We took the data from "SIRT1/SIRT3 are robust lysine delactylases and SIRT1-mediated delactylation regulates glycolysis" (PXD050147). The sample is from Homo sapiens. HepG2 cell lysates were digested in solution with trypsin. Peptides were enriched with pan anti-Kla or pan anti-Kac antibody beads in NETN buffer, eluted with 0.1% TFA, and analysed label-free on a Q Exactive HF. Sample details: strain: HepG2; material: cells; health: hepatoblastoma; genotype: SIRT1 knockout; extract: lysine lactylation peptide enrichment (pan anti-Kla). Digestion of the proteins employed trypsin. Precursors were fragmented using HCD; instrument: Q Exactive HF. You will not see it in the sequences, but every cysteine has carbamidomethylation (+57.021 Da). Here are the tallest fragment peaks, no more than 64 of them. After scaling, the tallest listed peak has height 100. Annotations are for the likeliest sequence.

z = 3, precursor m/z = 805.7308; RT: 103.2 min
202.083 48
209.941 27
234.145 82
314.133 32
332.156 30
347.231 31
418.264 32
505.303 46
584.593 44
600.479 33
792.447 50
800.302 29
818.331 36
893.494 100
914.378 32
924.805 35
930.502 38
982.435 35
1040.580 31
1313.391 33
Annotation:
- y2 +SK, 234.145
- y3 +I, 347.231
- y4 +A, 418.264
- y5 +S, 505.303
- y7 +SK(lac), 792.447
- y8 +T, 893.494
- y9 +F, 1040.580
- b2 +NS, 202.083
- b8, 818.331
- b8-H2O, 800.302
- b9-NH3, 914.378
Call: NSEGEATELITETFTSK(lac)SAISK
Estimated probability: 0.40
Alternatives: none in contention
Observed mass: 2414.171 Da